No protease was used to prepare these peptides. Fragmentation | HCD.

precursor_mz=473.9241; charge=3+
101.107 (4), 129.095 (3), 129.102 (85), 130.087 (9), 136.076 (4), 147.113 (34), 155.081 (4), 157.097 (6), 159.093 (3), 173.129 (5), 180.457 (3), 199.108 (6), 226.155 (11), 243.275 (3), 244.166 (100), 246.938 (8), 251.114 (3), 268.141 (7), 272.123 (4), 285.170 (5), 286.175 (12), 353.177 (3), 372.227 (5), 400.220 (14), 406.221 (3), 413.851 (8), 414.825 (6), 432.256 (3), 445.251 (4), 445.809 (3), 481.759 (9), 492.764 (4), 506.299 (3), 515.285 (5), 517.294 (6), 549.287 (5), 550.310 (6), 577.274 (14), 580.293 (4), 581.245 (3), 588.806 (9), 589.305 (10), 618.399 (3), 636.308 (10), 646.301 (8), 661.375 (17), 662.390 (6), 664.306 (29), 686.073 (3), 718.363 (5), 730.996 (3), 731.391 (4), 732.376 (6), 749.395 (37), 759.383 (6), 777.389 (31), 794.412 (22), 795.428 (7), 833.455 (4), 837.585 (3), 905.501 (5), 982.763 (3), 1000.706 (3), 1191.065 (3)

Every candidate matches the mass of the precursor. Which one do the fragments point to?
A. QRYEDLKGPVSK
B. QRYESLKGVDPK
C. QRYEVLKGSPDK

B. How many b and y ions match? 3 for A, 9 for B and 3 for C.

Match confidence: very strong
Fragment ions:
101.107: imm(K)
129.102: y1-H2O
130.087: y1-NH3
136.076: imm(Y)
147.113: y1
157.097: int GV
226.155: y2-H2O
244.166: y2
268.141: b2-NH3
272.123: int GVD
285.170: b2
400.220: int KGVD
481.759: b8(2+)
515.285: y5
577.274: b4
580.293: b10-NH3(2+)
588.806: b10(2+)
589.305: b10(2+) 13C
636.308: a5
646.301: b5-H2O
664.306: b5
749.395: a6
759.383: b6-H2O
777.389: b6